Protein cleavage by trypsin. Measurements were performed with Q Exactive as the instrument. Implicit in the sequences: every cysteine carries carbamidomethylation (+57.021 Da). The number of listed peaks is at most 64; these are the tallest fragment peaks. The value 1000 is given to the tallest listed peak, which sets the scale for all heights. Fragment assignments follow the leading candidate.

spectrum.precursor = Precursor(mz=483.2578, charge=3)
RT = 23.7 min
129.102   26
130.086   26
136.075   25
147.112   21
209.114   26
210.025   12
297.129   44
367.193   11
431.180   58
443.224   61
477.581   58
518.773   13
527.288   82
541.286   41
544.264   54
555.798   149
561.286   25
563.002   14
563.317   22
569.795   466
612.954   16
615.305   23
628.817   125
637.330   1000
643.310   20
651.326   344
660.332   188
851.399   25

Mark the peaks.
147.112 is y1, 367.193 is y3, 563.317 is y5, 431.180 is b3, 544.264 is b4, 615.305 is b5, 443.224 is b7++, 541.286 is b9++, 569.795 is b10++, 651.326 is b11++, 129.102 is y1-H2O, 130.086 is y1-NH3, 561.286 is b10-NH3++, 477.581 is precursor-NH3+++, 136.075 is imm(Y)

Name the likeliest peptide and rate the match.
RCNLANRPVGYK, probability 99%

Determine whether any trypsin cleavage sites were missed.
Total missed: 1 (after R1).

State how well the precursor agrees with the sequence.
m/z (calc) = 483.2577; error = +0.1 ppm.